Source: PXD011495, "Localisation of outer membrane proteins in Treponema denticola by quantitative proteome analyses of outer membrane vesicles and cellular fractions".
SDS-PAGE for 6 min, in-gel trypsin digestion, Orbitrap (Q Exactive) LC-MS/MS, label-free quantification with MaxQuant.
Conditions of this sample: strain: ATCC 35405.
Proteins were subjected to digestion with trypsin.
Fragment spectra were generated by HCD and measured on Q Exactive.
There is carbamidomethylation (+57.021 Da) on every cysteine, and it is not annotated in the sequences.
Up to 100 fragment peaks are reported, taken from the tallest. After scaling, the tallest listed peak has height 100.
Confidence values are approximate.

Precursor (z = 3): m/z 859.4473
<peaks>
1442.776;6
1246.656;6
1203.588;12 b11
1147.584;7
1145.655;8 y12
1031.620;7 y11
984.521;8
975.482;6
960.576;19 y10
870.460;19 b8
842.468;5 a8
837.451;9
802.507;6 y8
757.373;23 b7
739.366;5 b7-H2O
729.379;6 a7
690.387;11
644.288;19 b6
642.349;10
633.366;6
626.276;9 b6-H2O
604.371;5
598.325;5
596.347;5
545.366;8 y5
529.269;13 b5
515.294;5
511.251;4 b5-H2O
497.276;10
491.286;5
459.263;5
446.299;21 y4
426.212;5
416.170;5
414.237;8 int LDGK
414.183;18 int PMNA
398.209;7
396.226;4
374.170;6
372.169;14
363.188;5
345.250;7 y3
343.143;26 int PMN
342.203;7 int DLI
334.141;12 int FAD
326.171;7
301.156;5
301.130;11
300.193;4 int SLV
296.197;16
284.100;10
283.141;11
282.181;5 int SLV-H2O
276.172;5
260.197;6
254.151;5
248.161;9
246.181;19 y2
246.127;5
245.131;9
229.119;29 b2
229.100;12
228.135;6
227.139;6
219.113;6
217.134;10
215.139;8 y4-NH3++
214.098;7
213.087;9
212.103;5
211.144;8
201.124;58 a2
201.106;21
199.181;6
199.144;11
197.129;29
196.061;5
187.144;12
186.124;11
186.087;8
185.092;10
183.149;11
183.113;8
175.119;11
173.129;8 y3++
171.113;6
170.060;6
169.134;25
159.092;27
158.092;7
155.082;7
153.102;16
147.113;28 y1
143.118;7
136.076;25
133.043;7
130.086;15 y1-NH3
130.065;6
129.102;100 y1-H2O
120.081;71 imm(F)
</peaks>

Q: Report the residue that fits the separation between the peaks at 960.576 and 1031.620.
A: That is a gap of 71.044, so it matches alanine (A) (residue mass 71.037).

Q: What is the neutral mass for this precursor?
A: 2575.320 Da, i.e. (m/z − 1.00728) × 3.

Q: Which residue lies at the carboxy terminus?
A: Lysine, K.

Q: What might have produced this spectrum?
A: DLDGKDLIFADPMNATGGSLVTVVK (99%)

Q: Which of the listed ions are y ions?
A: y1, y2, y3, y4, y5, y8, y10, y11 and y12.